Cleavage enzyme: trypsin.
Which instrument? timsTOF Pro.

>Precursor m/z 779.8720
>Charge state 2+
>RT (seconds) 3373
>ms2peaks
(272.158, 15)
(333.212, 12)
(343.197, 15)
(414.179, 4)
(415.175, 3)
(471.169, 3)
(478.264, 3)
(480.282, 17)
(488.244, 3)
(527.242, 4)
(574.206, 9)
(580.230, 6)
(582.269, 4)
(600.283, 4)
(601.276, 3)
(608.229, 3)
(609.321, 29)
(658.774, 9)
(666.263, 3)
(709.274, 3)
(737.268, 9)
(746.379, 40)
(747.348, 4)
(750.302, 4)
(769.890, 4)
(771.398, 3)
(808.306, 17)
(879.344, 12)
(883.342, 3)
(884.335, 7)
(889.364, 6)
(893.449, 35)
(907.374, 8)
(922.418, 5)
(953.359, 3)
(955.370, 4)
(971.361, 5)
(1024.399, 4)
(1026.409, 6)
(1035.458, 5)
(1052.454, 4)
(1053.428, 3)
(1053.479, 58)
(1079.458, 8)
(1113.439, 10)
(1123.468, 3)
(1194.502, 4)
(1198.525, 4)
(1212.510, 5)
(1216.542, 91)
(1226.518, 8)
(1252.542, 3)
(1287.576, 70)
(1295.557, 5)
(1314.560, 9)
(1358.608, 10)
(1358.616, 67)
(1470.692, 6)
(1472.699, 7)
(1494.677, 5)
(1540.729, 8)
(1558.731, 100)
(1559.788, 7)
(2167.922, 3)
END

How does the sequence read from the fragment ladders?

The precursor is at m/z 779.8720, its charge is 2+, and its neutral mass is 1557.729 Da.

Stepping through the y ions from the C-terminus, beginning from water plus a proton (19.018):
y(n) 333.212: +314.194 = a mass that would fit K + W
y(n) 480.282: +147.070 = F
y(n) 609.321: +129.039 = E
y(n) 746.379: +137.058 = H
y(n) 893.449: +147.070 = F
y(n) 1053.479: +160.030 = C(+57.02)
y(n) 1216.542: +163.063 = Y
y(n) 1287.576: +71.034 = A
y(n) 1358.616: +71.040 = A
Intact peptide (MH+) less the final y ion: 200.12 = a mass that would fit L/I + S, or T + V

b series, reading in from the N-terminus, initial value a proton (1.007):
b(n) 272.158: +271.151 = a gap of unknown composition
b(n) 343.197: +71.039 = A
b(n) 1079.458: +736.261 = a gap of unknown composition
b(n) 1226.518: +147.060 = F
Difference between MH+ less water and the last b ion: 314.21 = a gap of unknown composition

Result: <200.12>AAYC(cam)FHEF<314.194>, incomplete where a mass is shown.

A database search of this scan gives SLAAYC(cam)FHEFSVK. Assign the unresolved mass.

SL accounts for the 200.12 gap (calc. 200.116).
SVK accounts for the 314.194 gap (calc. 314.195).
Total: 1557.729 Da calculated, 1557.729 Da from the precursor.

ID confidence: secure, 99%
Annotation: prec 1558.731, y9 1216.542, y10 1287.576, y11 1358.616, y8 1053.479, y6 746.379, y7 893.449, y5 609.321, y4 480.282, b3 272.158, b4 343.197, y3 333.212, C(cam)FHE internal 574.206, b9 1079.458, b10 1226.518, b11-H2O 1295.557, y8(2+) 527.242, y9-H2O 1198.525, YC(cam)F internal 471.169, b5-H2O 488.244, YC(cam)FH internal 608.229